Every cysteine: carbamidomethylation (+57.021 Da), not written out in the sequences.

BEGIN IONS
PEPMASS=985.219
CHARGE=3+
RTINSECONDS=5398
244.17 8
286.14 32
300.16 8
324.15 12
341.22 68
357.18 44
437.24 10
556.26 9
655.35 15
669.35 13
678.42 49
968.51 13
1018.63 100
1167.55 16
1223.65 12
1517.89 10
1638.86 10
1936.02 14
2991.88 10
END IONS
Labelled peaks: 244.17 is y2; 341.22 is y3; 1018.63 is y9; 1517.89 is y14; 286.14 is b3; 357.18 is b4; 669.35 is b12(2+); 1936.02 is b18; 968.51 is b18(2+); 300.16 is int AVE; 324.15 is int PPE; 437.24 is int PPEL; 678.42 is int PPELIK
Top hit: DGIAVEKPIYNHVTGLLDPPELIKPPK
Conf.: probable
Formula: C137H221N33O39
Calculated monoisotopic mass: 2952.6324 Da
Share of listed intensity explained: 84%
Backbone bonds with an ion: 7 of 26
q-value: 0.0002
From protein: Phosphoribulokinase (KK1_000611, A0A151SI13)
Taxon: Cajanus cajan
Precursor neutral mass: 2952.635 Da

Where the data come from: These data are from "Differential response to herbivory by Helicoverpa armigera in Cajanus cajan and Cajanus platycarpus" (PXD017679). The material is from Cajanus cajan. Peptides were produced with trypsin as the protease. What were the spectra measured on? Q Exactive HF.